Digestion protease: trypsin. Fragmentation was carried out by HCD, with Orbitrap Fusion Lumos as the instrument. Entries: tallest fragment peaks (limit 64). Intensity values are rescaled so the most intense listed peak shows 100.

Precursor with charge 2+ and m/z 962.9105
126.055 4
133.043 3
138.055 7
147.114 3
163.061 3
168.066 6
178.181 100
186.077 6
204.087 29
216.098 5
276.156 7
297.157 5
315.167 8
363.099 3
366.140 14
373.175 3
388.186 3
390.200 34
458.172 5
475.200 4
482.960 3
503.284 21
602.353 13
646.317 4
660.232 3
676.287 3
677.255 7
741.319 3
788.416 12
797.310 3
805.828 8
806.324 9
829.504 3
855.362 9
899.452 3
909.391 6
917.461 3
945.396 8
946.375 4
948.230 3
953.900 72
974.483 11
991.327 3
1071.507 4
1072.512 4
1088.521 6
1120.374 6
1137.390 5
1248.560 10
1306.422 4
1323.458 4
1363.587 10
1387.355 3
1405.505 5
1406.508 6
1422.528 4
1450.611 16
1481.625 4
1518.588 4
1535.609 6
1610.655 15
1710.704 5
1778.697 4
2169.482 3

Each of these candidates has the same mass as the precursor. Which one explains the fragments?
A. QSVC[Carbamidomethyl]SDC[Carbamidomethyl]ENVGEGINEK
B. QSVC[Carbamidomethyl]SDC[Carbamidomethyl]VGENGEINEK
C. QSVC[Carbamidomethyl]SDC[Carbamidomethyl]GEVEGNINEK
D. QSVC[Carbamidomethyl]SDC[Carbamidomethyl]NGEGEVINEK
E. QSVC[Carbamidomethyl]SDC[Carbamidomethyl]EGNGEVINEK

Chosen: D (QSVC[Carbamidomethyl]SDC[Carbamidomethyl]NGEGEVINEK). A count of matched b and y ions gives 18 for A, 18 for B, 18 for C, 24 for D and 22 for E.

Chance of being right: 99%
Assigned peaks:
* 133.043 = imm. C(cam)
* 147.114 = y_1+
* 216.098 = b_2+
* 276.156 = y_2+
* 297.157 = b_3-H2O+
* 315.167 = b_3+
* 363.099 = C[Carbamidomethyl]SD internal
* 373.175 = y_3-NH3+
* 390.200 = y_3+
* 458.172 = b_4-NH3+
* 475.200 = b_4+
* 503.284 = y_4+
* 602.353 = y_5+
* 660.232 = b_6-NH3+
* 677.255 = b_6+
* 788.416 = y_7+
* 797.310 = y_14-NH3++
* 805.828 = y_14++
* 806.324 = y_14++ 13C
* 855.362 = y_15++
* 899.452 = y_8-H2O+
* 917.461 = y_8+
* 953.900 = parent-H2O++
* 974.483 = y_9+
* 991.327 = b_9-NH3+
* 1071.507 = y_10-NH3+
* 1072.512 = y_10-NH3+ 13C
* 1088.521 = y_10+
* 1120.374 = b_10-NH3+
* 1137.390 = b_10+
* 1248.560 = y_11+
* 1306.422 = b_12-NH3+
* 1323.458 = b_12+
* 1363.587 = y_12+
* 1405.505 = b_13-NH3+
* 1406.508 = b_13-NH3+ 13C
* 1422.528 = b_13+
* 1450.611 = y_13+
* 1518.588 = b_14-NH3+
* 1535.609 = b_14+
* 1610.655 = y_14+
* 1778.697 = b_16+